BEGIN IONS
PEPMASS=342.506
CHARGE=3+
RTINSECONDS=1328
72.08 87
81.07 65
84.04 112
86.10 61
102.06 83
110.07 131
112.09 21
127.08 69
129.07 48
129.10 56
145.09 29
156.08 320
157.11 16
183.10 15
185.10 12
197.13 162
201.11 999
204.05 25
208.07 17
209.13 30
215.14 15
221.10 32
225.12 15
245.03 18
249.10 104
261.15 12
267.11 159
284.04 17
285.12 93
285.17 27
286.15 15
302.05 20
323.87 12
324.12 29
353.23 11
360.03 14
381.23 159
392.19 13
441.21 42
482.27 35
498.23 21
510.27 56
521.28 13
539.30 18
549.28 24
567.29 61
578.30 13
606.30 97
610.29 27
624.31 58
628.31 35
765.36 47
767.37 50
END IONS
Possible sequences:
* EIREGGVEH - 99%
Modified residues: none
Formula: C42H68N14O16
Intensity explained: 39%
Protein match: Zinc finger E-box-binding homeobox 2 (ZEB2, O60315)
Stretches of unproven order: E1-I2, R3-E4, G6-V7
Ions assigned:
| m/z | ion |
|---|---|
| 156.08 | y1 |
| 267.11 | y2-H2O |
| 381.23 | b3-H2O |
| 110.07 | imm H |
| 84.04 | imm E-H2O |
| 285.12 | y2 |
| 102.06 | a1 |
| 567.29 | b5-H2O |
| 86.10 | imm L/I |
| 624.31 | b6-H2O |
| 510.27 | b4-H2O |
| 765.36 | y7-H2O |
| 441.21 | y4 |
| 498.23 | y5 |
| 112.09 | imm R-NH3 |
| 215.14 | a2 |
| 225.12 | b2-H2O |
| 392.19 | y7++ |

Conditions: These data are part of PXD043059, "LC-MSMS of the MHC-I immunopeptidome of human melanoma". The biological source of the sample is Homo sapiens. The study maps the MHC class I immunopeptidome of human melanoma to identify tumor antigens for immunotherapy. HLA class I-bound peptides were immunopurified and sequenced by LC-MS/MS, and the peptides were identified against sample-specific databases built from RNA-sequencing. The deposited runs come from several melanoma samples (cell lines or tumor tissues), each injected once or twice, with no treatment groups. No protease step here; the peptides were measured undigested. The experiment used orbitrap as its mass spectrometer.